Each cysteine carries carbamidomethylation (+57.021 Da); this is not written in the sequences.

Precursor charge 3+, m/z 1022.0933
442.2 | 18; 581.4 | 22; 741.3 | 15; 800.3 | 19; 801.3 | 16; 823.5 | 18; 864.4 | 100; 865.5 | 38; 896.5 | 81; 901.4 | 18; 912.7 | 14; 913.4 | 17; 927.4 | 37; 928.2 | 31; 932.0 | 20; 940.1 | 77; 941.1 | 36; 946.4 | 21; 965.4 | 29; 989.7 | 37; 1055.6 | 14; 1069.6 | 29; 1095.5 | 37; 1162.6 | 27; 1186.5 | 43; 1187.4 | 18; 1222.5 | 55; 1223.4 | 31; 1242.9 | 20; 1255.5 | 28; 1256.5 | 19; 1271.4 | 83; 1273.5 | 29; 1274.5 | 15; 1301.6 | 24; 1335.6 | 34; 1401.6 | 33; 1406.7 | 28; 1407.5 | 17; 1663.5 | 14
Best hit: (pyro)-QVGGAQGCGECVSKPCPSPCTPEQQESF (confidence 90%)
PTMs: cyclisation to pyroglutamate on the N-terminus; Chemical formula: C124H190N36O47S4; Calculated mass: 3063.2467 Da; Share of listed intensity explained: 69%; Backbone bonds with an ion: 11 of 27; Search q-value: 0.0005; From protein: IgGFc-binding protein (FCGBP, Q9Y6R7); Taxon: Homo sapiens; Residues whose order the peaks leave open: Q1-Q6, G9-E10, P15-S18, P19-C20, P22-F28
Peak labels:
581.4: b7
741.3: b8
864.4: y7
865.5: y7 isotope
896.5: y15++
927.4: b10
940.1: y16++
965.4: y8
989.7: y17++
1069.6: y18++
1162.6: y20++
1186.5: b12
1187.4: b12 isotope
1222.5: y10
1223.4: y10 isotope
1242.9: y21++
1255.5: b13-H2O
1271.4: y22++
1273.5: b13
1274.5: b13 isotope
1401.6: b14
1406.7: b26++ or y12

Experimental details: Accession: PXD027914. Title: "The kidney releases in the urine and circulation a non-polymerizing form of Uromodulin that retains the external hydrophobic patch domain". Sample species: Homo sapiens. Recorded for this sample: method: Orbitrap Fusion Lumos, chymotrypsin digest, CID. The digest was prepared with chymotrypsin. How were the ions fragmented? By CID. Fragment m/z values are accurate only to about 0.5.